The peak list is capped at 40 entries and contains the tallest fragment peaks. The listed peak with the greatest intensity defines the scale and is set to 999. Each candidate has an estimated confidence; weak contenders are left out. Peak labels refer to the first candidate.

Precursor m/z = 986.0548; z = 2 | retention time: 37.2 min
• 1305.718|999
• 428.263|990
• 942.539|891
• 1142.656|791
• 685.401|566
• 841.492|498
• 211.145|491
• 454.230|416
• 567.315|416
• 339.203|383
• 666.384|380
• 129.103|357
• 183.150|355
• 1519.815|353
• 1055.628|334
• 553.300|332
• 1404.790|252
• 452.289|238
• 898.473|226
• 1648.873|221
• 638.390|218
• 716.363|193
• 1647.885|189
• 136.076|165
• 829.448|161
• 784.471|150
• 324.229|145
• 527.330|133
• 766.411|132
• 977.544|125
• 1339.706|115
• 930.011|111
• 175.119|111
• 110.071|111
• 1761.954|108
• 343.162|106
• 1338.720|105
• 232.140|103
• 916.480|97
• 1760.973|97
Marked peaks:
mz,ion
175.119,y1 +R
232.140,y2 +G
428.263,y4 +PV
527.330,y5 +V
685.401,y7 +GT
784.471,y8 +V
841.492,y9 +G
942.539,y10 +T
1055.628,y11 +I
1142.656,y12 +S
1305.718,y13 +Y
1404.790,y14 +V
1519.815,y15 +D
1647.885,y16 +Q
1760.973,y17 +I
211.145,b2 +LP
324.229,b3 +I
452.289,b4 +Q
567.315,b5 +D
666.384,b6 +V
829.448,b7 +Y
916.480,b8 +S
898.473,b8-H2O
183.150,a2
638.390,a6
977.544,p-NH3^2
339.203,int(PIQ)
343.162,int(QDV)
454.230,int(PIQD)
553.300,int(PIQDV)
716.363,int(PIQDVY)
136.076,immonium Y
ID: LPIQDVYSITGVGTVPVGR (99%)
Mods: none | Molecular formula: C89H147N23O27 | Monoisotopic mass: 1970.0837 Da | Mass error: +5.8 ppm | Share of listed intensity explained: 90% | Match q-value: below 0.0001 | From protein: Elongation factor 1-alpha (tuf, Q6LXI1) | Measured neutral mass: 1970.095 Da

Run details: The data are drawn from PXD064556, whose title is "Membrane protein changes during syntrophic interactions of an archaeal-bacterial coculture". The study covers Nitratidesulfovibrio vulgaris str. Hildenborough and Methanococcus maripaludis S2. Recorded for this sample: treatment: monoculture; material: whole cells; medium: CCMA medium, anaerobic, 37 °C; time: stationary phase. Proteins were digested with trypsin. Spectra from Orbitrap Exploris 480, fragmentation method HCD.